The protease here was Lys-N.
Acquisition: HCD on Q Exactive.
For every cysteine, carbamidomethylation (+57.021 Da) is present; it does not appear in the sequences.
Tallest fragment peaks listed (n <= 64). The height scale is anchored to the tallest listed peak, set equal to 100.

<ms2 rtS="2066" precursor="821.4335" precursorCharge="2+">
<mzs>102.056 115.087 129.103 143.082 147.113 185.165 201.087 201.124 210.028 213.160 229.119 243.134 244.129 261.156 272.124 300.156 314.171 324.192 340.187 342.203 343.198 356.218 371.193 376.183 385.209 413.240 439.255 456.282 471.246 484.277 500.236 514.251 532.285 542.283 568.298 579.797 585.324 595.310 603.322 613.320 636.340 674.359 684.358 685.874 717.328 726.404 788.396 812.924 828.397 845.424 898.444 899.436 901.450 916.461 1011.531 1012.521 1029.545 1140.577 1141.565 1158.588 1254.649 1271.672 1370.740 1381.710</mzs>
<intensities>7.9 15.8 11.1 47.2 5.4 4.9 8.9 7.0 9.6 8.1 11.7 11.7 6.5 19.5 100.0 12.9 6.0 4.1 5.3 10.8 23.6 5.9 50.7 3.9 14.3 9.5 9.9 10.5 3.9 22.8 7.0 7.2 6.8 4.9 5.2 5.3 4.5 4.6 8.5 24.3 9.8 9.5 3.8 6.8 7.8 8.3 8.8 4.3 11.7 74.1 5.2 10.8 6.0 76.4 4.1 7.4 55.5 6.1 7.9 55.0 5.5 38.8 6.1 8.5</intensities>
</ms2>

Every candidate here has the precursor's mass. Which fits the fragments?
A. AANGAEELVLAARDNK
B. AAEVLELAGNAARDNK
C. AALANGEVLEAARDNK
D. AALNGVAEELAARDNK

Candidate B: AAEVLELAGNAARDNK. Ion types: b and y; matched: 8 for A, 23 for B, 8 for C and 8 for D.

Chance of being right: 0.99
Fragment matches: {"y1": 147.113, "y2": 261.156, "y3": 376.183, "y4": 532.285, "y5": 603.322, "y6": 674.359, "y7": 788.396, "y8": 845.424, "y9": 916.461, "y10": 1029.545, "y11": 1158.588, "y11++": 579.797, "y12": 1271.672, "y12++": 636.340, "y13": 1370.740, "y13++": 685.874, "b2": 143.082, "b3": 272.124, "b4": 371.193, "b5": 484.277, "b6": 613.320, "b7": 726.404, "b14": 1381.710, "y1-H2O": 129.103, "y8-NH3": 828.397, "y9-H2O": 898.444, "y9-NH3": 899.436, "y10-H2O": 1011.531, "y10-NH3": 1012.521, "y11-H2O": 1140.577, "y11-NH3": 1141.565, "y12-NH3": 1254.649, "b6-H2O": 595.310, "a2": 115.087, "a3": 244.129, "a4": 343.198, "a5": 456.282, "a6": 585.324, "p-NH3++": 812.924, "int. VL-CO": 185.165, "int. AE": 201.087, "int. EV-CO": 201.124, "int. VL": 213.160, "int. EV": 229.119, "int. LE": 243.134, "int. AEV": 300.156, "int. ELA": 314.171, "int. EVL-H2O": 324.192, "int. EVL": 342.203, "int. LEL": 356.218, "int. AEVL": 413.240, "int. EVLE": 471.246, "imm. E": 102.056}